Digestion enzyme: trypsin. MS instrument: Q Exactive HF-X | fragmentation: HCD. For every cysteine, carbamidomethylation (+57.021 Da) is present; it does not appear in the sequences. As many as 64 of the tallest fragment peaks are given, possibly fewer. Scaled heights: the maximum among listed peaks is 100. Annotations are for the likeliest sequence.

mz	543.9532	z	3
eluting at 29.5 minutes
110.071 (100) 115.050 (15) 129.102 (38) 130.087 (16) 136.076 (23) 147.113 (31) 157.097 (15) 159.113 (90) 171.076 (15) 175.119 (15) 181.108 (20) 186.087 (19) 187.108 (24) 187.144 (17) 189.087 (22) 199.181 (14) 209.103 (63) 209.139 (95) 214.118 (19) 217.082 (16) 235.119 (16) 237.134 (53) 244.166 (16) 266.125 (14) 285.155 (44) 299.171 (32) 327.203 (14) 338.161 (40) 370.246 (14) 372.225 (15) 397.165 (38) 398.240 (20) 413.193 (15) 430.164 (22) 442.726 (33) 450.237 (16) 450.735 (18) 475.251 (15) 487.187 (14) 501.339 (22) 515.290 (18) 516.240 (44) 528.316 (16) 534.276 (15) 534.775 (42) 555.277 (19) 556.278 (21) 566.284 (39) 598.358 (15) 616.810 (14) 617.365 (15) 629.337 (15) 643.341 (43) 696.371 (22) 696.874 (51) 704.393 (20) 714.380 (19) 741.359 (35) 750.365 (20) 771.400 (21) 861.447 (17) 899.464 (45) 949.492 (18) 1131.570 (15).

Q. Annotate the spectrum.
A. 147.113 = y1+ +K, 617.365 = y4+ +DLK(+114.04), 704.393 = y5+ +S, 1131.570 = y9+, 566.284 = y9++, 616.810 = y10++ +T, 157.097 = b2+ +VG, 285.155 = b3+ +Q, 398.240 = b4+ +I, 130.087 = y1-NH3+, 372.225 = y2-NH3+, 129.102 = a2+, 370.246 = a4+

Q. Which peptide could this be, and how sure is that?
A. VGQITPSDQSDLK(+114.04)K (99%)

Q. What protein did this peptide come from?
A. Uncharacterized protein (A0A0F7SI74), residues 633 to 646.